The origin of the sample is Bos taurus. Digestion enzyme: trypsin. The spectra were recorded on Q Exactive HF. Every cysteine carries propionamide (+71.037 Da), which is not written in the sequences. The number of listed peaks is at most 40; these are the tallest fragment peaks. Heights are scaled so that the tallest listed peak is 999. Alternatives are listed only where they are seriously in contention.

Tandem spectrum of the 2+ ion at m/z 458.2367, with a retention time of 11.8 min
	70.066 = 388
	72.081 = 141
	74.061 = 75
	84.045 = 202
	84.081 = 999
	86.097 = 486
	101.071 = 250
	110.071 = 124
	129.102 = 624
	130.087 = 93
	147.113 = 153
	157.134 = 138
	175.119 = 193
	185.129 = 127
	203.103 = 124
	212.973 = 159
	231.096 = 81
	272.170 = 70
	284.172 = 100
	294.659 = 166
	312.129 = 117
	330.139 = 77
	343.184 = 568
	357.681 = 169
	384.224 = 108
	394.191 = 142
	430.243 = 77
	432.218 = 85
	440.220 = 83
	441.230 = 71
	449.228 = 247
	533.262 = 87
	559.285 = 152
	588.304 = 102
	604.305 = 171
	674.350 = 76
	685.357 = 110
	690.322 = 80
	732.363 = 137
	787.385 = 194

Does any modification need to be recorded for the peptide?
No, nothing to report.

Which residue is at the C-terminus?
The residue is arginine (R).

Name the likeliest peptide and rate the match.
1) KPMESAPR - 0.90

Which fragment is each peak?
y1	175.119
y2	272.170
y4	430.243
y5	559.285
y6	690.322
y7	787.385
y7^2	394.191
precursor-H2O^2	449.228
immonium P	70.066
immonium E-H2O	84.045
immonium K-NH3	84.081

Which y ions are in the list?
y1, y2, y4, y5, y6 and y7.